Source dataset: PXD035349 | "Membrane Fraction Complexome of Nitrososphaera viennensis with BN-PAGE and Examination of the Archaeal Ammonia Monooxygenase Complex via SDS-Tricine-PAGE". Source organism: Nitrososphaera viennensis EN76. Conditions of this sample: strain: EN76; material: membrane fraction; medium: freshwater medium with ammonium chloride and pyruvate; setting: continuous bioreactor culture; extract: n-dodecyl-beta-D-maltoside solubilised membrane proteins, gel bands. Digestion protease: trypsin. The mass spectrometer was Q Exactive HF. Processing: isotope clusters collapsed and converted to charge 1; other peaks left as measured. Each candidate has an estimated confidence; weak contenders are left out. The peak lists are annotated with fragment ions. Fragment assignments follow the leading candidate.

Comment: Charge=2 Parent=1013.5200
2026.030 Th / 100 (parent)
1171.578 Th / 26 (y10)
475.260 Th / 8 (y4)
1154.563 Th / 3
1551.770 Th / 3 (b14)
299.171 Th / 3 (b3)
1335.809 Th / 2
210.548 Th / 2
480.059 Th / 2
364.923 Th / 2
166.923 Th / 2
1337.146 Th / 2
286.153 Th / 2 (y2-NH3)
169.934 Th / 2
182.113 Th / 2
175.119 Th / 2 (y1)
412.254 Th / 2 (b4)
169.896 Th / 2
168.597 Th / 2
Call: GIQLQVTDPDRNVDTAQR
Confidence: probable, 90%
Other candidates: none in contention
Calculated mass: 2025.0239 Da | Error: +0.7 ppm | Intensity explained: 86% | Bonds covered: 5 of 17 | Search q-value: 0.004 | Protein: Uncharacterized protein (NVIE_016740, A0A060HS03) | Taxon: Nitrososphaera viennensis | Neutral mass: 2025.025 Da | Peptide ends: one end was not made by the enzyme